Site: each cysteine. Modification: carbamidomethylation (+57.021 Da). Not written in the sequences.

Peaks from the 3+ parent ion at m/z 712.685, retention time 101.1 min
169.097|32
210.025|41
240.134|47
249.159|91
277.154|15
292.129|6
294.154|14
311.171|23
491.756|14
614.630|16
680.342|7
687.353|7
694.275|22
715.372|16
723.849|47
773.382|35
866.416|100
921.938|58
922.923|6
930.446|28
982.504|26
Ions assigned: {"y8": 982.504, "y8++": 491.756, "y12++": 723.849, "y13++": 773.382, "y15++": 866.416, "y16++": 930.446, "b2": 277.154, "y16-NH3++": 921.938, "b16-NH3++": 922.923, "a2": 249.159, "internal-YQ": 292.129}
Match: IYQGEVSTFEPRPDQNQK (prob. 0.90)
Modifications: none
Intensity explained: 65%
Backbone bonds with an ion: 5 of 17
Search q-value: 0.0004
Protein match: Ribosomal RNA large subunit methyltransferase K/L (rlmL, Q88L39)
Position in protein: 293-310
Species: Pseudomonas putida
Stretches of unproven order: I1-Y2, G4-E5, S7-E10, P11-K18

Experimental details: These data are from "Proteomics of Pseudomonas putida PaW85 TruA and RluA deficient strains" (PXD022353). The sample was prepared from Pseudomonas putida KT2440. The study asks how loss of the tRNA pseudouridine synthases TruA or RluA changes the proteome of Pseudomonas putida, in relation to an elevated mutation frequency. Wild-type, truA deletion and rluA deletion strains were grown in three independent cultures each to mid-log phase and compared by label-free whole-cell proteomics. Conditions of this sample: strain: PaW85 (KT2440 isogenic); material: whole cells; genotype: truA deletion; medium: M9 glucose + casamino acids; time: mid-log phase. Protease: trypsin. Note that the instrument was LTQ Orbitrap XL.